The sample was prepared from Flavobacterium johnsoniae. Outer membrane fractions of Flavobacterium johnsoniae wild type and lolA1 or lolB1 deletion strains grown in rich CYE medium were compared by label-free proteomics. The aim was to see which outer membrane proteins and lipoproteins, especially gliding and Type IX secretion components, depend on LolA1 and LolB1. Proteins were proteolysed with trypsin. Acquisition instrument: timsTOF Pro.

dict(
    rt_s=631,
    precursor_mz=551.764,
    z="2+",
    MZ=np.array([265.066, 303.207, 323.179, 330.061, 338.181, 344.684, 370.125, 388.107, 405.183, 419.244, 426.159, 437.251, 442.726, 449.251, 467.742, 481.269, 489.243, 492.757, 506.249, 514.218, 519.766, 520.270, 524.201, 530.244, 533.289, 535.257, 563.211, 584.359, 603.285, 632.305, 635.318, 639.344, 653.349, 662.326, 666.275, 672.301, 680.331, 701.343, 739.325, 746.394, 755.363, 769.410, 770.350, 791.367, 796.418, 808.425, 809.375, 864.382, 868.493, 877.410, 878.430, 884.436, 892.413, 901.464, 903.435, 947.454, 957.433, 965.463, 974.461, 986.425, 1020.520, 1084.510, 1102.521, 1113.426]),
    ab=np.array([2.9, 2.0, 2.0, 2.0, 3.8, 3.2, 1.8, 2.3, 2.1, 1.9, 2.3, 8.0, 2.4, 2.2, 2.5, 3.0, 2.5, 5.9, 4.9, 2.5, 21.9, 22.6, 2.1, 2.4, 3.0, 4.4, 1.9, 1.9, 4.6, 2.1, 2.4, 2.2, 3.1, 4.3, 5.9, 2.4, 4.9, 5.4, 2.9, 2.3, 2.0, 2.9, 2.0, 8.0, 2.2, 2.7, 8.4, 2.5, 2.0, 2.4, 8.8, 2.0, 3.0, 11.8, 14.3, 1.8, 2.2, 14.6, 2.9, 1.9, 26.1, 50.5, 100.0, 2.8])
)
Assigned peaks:
  666.275 y5
  878.430 y7 +LV
  965.463 y8 +S
  338.181 b3 +HSL
  437.251 b4 +V
  680.331 b6 +NE
  809.375 b7 +E
  405.183 y3-18
  701.343 y6-64
  901.464 y8-64
  947.454 y8-18
  419.244 b4-18
  533.289 b5-18
  662.326 b6-18
  791.367 b7-18
  892.413 b8-64
  519.766 prec-64^2+
  1102.521 prec
  520.270 prec-64^2+ M+1
Suggested sequence: HSLVNEEM[Oxidation]K (confidence 0.99)
Elemental formula: C45H75N13O17S
Calculated monoisotopic mass: 1101.5125 Da
Taxon: Flavobacterium johnsoniae